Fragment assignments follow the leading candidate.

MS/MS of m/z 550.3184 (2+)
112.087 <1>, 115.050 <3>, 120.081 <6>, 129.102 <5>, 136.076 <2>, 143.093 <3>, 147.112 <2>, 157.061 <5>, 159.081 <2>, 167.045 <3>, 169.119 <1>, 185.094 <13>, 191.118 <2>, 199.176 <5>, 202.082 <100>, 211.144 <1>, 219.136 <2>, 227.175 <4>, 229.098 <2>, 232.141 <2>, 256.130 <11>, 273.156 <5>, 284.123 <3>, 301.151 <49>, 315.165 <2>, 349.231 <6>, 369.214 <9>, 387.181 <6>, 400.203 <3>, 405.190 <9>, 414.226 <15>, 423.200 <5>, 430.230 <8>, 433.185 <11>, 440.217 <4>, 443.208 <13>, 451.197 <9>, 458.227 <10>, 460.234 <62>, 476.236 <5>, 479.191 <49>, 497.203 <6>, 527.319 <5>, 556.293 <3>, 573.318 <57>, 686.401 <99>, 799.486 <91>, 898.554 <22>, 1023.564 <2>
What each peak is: 232.14 y(2) +GR, 460.23 y(4) +PM, 573.32 y(5) +L, 686.40 y(6) +L, 799.49 y(7) +L, 898.55 y(8) +V, 202.08 b(2) +SN, 301.15 b(3) +V, 527.32 b(5) +LL, 443.21 y(4)-NH3, 556.29 y(5)-NH3, 284.12 b(3)-NH3, 273.16 a(3), 211.14 int LP, 227.18 int LL, 112.09 Imm-R-NH3
Leading candidate: SNVLLLPMGR 99%
Elemental formula: C48H86N14O13S
Calculated monoisotopic mass: 1098.6219 Da
Error: +0.3 ppm
Cleavages seen: 6 of 9
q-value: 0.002
Observed mass: 1098.622 Da
Order not shown by the fragments: S1-N2, P7-M8, G9-R10

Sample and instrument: The enzyme used for digestion was trypsin.